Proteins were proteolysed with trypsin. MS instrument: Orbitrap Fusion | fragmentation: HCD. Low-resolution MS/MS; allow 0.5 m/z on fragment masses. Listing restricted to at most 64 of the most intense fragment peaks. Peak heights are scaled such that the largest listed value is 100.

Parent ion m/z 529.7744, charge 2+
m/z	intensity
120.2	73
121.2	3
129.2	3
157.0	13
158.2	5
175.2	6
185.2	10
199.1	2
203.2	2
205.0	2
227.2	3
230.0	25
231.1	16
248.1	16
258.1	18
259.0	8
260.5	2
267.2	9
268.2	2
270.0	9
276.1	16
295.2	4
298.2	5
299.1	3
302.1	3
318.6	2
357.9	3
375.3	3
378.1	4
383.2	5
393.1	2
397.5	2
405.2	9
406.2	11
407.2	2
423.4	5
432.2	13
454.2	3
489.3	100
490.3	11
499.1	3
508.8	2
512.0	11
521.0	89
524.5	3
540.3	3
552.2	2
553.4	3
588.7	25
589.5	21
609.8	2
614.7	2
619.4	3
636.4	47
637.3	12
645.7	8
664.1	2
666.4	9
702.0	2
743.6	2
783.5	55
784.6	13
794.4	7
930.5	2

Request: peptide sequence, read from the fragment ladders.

Precursor neutral mass is 1057.534 Da (m/z 529.7744, charge state 2+).

y ions in order from the C-terminus, measured from water plus a proton (19.018):
y1 175.2: +156.2 = R
y3 375.3: +200.1 = a gap that fits A + E, or L/I + S, or T + V (order open)
y4 432.2: +56.9 = G
y5 489.3: +57.1 = G
y6 636.4: +147.1 = F
y7 783.5: +147.1 = F
y8 930.5: +147.0 = F
Remainder from the last y ion to MH+: 128.0 = K/Q

Result: (K/Q)FFFGG{200.1}R, incomplete where a mass is shown.

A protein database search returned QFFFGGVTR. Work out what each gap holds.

Gap 200.1 -> VT (200.116)
Peptide mass: 1057.535 Da (calculated).

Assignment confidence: 0.99
Peak annotations:
- y1+, 175.2
- y3+, 375.3
- y4+, 432.2
- y5+, 489.3
- y6+, 636.4
- y7+, 783.5
- y8+, 930.5
- y1-H2O+, 157.0
- y6-NH3+, 619.4
- b3-H2O+, 405.2
- b3-NH3+, 406.2
- b4-H2O+, 552.2
- a2+, 248.1
- b2-H2O+ or y2-H2O+, 258.1
- y2+ or b2+, 276.1
- p-H2O++, 521.0
- F immonium, 120.2
- b3-NH3+ 13C, 407.2
- y5+ 13C, 490.3
- y6+ 13C, 637.3
- y7+ 13C, 784.6